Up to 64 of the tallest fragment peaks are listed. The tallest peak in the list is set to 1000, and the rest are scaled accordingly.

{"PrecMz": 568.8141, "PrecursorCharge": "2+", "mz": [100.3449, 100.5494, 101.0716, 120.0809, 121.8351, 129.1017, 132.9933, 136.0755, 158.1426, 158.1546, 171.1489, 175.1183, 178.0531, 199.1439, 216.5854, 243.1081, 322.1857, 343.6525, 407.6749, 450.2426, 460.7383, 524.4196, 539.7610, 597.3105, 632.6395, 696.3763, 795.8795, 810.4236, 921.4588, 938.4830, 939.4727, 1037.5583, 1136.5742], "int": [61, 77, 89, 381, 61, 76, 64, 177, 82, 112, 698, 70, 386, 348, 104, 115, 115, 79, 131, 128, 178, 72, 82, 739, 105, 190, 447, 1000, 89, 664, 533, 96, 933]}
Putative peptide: VVQNVFQFR
Conf.: very high, 99%
Modified residues: none; Formula: C53H81N15O13; Calculated mass: 1135.6138 Da; Bonds covered: 8 of 8; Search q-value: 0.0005; Source protein: Dimethyladenosine transferase 1, mitochondrial (TFB1M, Q8WVM0); Protein positions: 248-256; Measured neutral mass: 1135.614 Da; Order taken from the database: none
Fragment ions: 101.0716 = Imm-Q, 120.0809 = Imm-F, 171.1489 = a2, 175.1183 = y1, 199.1439 = b2, 243.1081 = int QN, 322.1857 = y2, 450.2426 = y3, 597.3105 = y4, 696.3763 = y5, 810.4236 = y6, 921.4588 = y7-NH3, 938.4830 = y7, 1037.5583 = y8

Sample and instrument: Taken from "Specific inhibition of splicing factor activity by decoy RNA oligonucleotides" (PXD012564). The sample derives from Homo sapiens. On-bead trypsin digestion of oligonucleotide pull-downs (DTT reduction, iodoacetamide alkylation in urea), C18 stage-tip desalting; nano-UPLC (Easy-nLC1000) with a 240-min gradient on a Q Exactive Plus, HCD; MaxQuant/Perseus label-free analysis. Experimental condition: strain: HEK293; material: nuclear extract; extract: biotinylated RNA oligonucleotide pull-down. The protein sample was treated with trypsin for digestion. Where isotope peaks gave a fragment's charge, it was converted to its singly charged m/z.